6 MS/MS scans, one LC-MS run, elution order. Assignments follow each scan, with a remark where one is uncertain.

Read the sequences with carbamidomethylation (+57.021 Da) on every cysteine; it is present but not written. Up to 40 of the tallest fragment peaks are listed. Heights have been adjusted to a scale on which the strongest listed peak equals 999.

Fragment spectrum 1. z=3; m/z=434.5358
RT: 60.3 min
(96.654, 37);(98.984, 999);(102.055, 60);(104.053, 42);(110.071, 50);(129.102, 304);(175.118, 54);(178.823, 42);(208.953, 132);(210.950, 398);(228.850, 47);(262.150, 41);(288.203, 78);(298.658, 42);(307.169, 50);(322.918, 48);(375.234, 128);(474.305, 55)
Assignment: KQS[Phospho]QEM[Oxidation]VLSR - probable, 90%
Share of listed intensity explained: 15% | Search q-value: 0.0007 | Order not fixed by the main ion series: K1-M6
Marked peaks:
(96.654, 37) none;(98.984, 999) none;(102.055, 60) Imm-E;(104.053, 42) Imm-M;(110.071, 50) none;(129.102, 304) none;(175.118, 54) y1;(178.823, 42) none;(208.953, 132) none;(210.950, 398) none;(228.850, 47) none;(262.150, 41) y2;(288.203, 78) none;(298.658, 42) none;(307.169, 50) none;(322.918, 48) none;(375.234, 128) y3;(474.305, 55) y4

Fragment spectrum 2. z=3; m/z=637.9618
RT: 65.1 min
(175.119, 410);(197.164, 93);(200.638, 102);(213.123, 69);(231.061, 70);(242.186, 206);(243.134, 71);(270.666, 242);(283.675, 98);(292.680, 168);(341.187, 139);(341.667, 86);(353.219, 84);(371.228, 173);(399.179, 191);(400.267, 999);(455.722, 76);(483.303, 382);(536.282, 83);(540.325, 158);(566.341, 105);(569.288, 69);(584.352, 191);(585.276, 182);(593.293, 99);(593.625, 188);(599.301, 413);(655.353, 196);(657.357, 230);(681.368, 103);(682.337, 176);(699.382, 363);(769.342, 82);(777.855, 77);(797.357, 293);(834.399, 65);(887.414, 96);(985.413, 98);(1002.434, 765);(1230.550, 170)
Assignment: KLETNADDDLDTT[Phospho]PKR - secure, 98%
Share of listed intensity explained: 70% | Order not fixed by the main ion series: K1-L2, T4-A6, T12-T13, P14-K15
Marked peaks:
(175.119, 410) y1;(197.164, 93) none;(200.638, 102) y3^2;(213.123, 69) none;(231.061, 70) DD internal;(242.186, 206) b2;(243.134, 71) LE internal;(270.666, 242) none;(283.675, 98) none;(292.680, 168) y5-H3PO4^2;(341.187, 139) none;(341.667, 86) y5^2;(353.219, 84) b3-H2O;(371.228, 173) b3;(399.179, 191) y6^2;(400.267, 999) y3;(455.722, 76) y7^2;(483.303, 382) y4-H3PO4;(536.282, 83) none;(540.325, 158) none;(566.341, 105) none;(569.288, 69) b5-NH3;(584.352, 191) y5-H3PO4;(585.276, 182) none;(593.293, 99) none;(593.625, 188) none;(599.301, 413) none;(655.353, 196) none;(657.357, 230) b6;(681.368, 103) none;(682.337, 176) y5;(699.382, 363) y6-H3PO4;(769.342, 82) none;(777.855, 77) none;(797.357, 293) y6;(834.399, 65) none;(887.414, 96) b8;(985.413, 98) b9-NH3;(1002.434, 765) b9;(1230.550, 170) b11

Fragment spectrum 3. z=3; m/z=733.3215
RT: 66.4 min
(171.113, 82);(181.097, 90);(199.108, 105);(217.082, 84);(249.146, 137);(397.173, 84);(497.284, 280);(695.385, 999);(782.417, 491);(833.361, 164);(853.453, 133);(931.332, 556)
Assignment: RNS[Phospho]YGASDPTSEASPTPPQR - uncertain, 60%; RNSYGAS[Phospho]DPTSEASPTPPQR - outside chance, 25%; something else - outside chance, 15%
Positional isomers that this scan does not fully resolve.
Marked peaks under the best match:
(171.113, 82) PT-CO internal;(181.097, 90) PT-H2O internal;(199.108, 105) PT internal;(217.082, 84) SE internal;(249.146, 137) y4^2;(397.173, 84) none;(497.284, 280) y4;(695.385, 999) y6;(782.417, 491) y7;(833.361, 164) b8-H3PO4;(853.453, 133) y8;(931.332, 556) b8

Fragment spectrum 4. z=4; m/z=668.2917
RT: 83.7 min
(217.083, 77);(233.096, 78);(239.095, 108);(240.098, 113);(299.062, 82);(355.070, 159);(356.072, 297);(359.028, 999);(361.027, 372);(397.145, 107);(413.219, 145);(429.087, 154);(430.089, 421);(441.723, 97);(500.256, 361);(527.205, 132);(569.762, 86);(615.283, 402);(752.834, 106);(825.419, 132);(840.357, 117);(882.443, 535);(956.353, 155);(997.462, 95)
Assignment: KS[Phospho]SAHSDYPISEQYDGPLDSTHR - outside chance, 30%; KSSAHS[Phospho]DYPISEQYDGPLDSTHR - outside chance, 25%; KSS[Phospho]AHSDYPISEQYDGPLDSTHR - outside chance, 25%; KSSAHSDY[Phospho]PISEQYDGPLDSTHR - outside chance, 10%
Positional isomers that this scan does not fully resolve.
Marked peaks under the best match:
(217.083, 77) SE internal;(233.096, 78) none;(239.095, 108) none;(240.098, 113) none;(299.062, 82) none;(355.070, 159) none;(356.072, 297) none;(359.028, 999) none;(361.027, 372) none;(397.145, 107) b7^2;(413.219, 145) y3;(429.087, 154) none;(430.089, 421) none;(441.723, 97) y8^2;(500.256, 361) y4;(527.205, 132) b9^2;(569.762, 86) none;(615.283, 402) y5;(752.834, 106) y13^2;(825.419, 132) y7;(840.357, 117) none;(882.443, 535) y8;(956.353, 155) b8;(997.462, 95) y9

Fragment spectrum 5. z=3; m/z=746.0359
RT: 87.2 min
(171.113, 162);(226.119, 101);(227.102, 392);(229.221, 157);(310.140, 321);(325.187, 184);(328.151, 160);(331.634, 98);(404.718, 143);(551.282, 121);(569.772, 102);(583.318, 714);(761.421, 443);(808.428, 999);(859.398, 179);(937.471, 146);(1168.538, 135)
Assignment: VAAT[Phospho]PEPLPETIEPQPTTHK - probable, 90%
Share of listed intensity explained: 89% | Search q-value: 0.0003 | Order not fixed by the main ion series: V1-A2, A3-L8, P9-I12, P14-Q15, P16-K20
Marked peaks:
(171.113, 162) b2;(226.119, 101) PQ internal;(227.102, 392) PE internal;(229.221, 157) none;(310.140, 321) PET-H2O internal;(325.187, 184) b4-H3PO4;(328.151, 160) PET internal;(331.634, 98) none;(404.718, 143) y7^2;(551.282, 121) b6-H3PO4;(569.772, 102) none;(583.318, 714) y5;(761.421, 443) b8-H3PO4;(808.428, 999) y7;(859.398, 179) b8;(937.471, 146) y8;(1168.538, 135) none

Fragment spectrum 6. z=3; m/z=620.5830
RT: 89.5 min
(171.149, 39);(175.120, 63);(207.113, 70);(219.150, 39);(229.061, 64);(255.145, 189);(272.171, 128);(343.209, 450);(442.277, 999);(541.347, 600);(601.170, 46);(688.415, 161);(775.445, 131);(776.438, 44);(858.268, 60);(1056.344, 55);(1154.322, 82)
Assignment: AAGS[Phospho]DDEDDESFVVAPR - secure, 98%
Share of listed intensity explained: 89% | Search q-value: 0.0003 | Order not fixed by the main ion series: A1-E10
Marked peaks:
(171.149, 39) none;(175.120, 63) y1;(207.113, 70) none;(219.150, 39) none;(229.061, 64) none;(255.145, 189) y2-NH3;(272.171, 128) y2;(343.209, 450) y3;(442.277, 999) y4;(541.347, 600) y5;(601.170, 46) none;(688.415, 161) y6;(775.445, 131) y7;(776.438, 44) none;(858.268, 60) b9-H3PO4;(1056.344, 55) none;(1154.322, 82) b11-H2O

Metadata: The sample material stems from Caenorhabditis elegans. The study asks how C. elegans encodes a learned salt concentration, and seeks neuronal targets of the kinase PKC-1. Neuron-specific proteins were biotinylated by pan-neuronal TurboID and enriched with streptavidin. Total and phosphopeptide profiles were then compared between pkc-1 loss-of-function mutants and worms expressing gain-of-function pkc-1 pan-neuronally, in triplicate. Experimental condition: material: whole animals, neuronal proteins labelled by TurboID; genotype: pan-neuronal pkc-1(A160E) gain of function; pan-neuronal TurboID; time: young adult; extract: streptavidin-enriched proteins, phosphopeptides. Enzymatic digestion was performed using trypsin. MS/MS on Q Exactive HF, fragmentation by HCD.